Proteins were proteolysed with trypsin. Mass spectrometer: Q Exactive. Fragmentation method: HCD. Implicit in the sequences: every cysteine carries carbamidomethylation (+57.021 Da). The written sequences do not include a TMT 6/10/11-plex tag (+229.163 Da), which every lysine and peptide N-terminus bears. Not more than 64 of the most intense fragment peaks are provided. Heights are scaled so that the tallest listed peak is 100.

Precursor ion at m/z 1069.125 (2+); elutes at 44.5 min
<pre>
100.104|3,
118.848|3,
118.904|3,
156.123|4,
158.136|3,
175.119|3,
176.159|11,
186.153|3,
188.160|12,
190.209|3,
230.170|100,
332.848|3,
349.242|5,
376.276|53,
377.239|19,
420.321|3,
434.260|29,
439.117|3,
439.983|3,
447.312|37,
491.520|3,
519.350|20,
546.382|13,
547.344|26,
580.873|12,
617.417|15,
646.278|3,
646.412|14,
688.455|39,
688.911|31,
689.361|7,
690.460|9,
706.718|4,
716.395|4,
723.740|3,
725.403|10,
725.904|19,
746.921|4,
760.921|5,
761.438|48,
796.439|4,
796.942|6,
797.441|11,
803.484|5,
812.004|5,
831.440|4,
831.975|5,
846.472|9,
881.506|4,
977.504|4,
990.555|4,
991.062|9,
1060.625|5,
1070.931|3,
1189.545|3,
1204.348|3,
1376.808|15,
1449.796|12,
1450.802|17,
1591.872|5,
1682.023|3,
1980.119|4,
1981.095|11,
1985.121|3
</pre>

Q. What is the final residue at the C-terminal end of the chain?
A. Residue: lysine (K).

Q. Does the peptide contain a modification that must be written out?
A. No modifications to list.

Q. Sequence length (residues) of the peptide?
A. Residues: 14.

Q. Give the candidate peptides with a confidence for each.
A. FGLVDSEKDAAVAK [0.99]

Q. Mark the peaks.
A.
  230.170 cleaved tag
  376.276 y1
  761.438 b5
  688.455 y5
  447.312 y2
  688.911 y9^2
  434.260 b2
  547.344 b3
  519.350 a3
  377.239 b1
  1450.802 b9 13C
  1376.808 y9
  617.417 y4
  646.412 b4
  546.382 y3
  1449.796 b9
  580.873 y7^2
  797.441 b11^2 13C2
  725.403 b9^2
  796.942 b11^2 13C
  349.242 a1
  760.921 b10^2
  803.484 y6
  1591.872 b11
  977.504 b7
  796.439 b11^2
  716.395 b9-18^2

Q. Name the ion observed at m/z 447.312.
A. The peak at m/z 447.312 belongs to y2, i.e. the last 2 residues (AK), charge 1+.

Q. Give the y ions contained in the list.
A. y1, y2, y3, y4, y5, y6, y7 and y9.

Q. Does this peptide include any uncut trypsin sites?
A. 1: after K8.